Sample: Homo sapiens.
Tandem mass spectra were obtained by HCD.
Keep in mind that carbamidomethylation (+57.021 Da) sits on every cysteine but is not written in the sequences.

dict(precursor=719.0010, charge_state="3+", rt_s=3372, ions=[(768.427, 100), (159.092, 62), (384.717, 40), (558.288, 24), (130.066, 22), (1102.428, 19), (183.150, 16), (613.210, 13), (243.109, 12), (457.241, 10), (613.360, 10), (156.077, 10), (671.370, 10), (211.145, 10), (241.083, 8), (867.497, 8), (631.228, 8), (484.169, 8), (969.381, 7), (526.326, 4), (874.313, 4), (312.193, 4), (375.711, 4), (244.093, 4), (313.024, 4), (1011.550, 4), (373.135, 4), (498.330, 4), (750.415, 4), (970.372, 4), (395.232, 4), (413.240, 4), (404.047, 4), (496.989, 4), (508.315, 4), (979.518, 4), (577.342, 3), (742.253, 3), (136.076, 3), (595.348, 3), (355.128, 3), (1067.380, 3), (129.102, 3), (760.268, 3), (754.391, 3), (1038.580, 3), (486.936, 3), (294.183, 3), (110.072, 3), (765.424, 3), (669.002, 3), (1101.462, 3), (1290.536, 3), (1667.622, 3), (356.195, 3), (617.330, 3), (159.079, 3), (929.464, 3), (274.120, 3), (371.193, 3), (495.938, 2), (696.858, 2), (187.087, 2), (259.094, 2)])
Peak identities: y1 +H at 156.077 | y2 +S at 243.109 | y3 +L at 356.195 | y4 +T at 457.241 | y5 +T at 558.288 | y6 +L at 671.370 | y7 +P at 768.427 | y7^2+ at 384.717 | y8 +V at 867.497 | b2 +EE at 259.094 | b5 +ENQ[+0.9840] at 631.228 | b6 +E at 760.268 | b7 +N at 874.313 | b9 +LD at 1102.428 | y7-18 at 750.415 | y7-18^2+ at 375.711 | b2-18 at 241.083 | b4-18 at 484.169 | b5-18 at 613.210 | b6-18 at 742.253 | b8-18 at 969.381 | b8-17 at 970.372 | internal-PL-28 at 183.150 | internal-PL at 211.145 | internal-EN at 244.093 | internal-PLT-18 at 294.183 | internal-PLT at 312.193 | internal-EEN-18 at 355.128 | internal-EEN at 373.135 | internal-PLTT at 413.240 | internal-PLTTL at 526.326 | internal-PLTTLS at 613.360 | immonium H at 110.072 | immonium W at 159.092
Putative IDs: {"EEENQ[+0.9840]ENLDWVPLTTLSH": 0.90, "EEEN[+0.9840]QENLDWVPLTTLSH": 0.05}
Error: +2.7 ppm | Protein match: Transmembrane protein 44 (TMEM44, Q2T9K0) | Species: Homo sapiens | Observed mass: 2153.981 Da | Order taken from the database: E3-Q5, L8-D9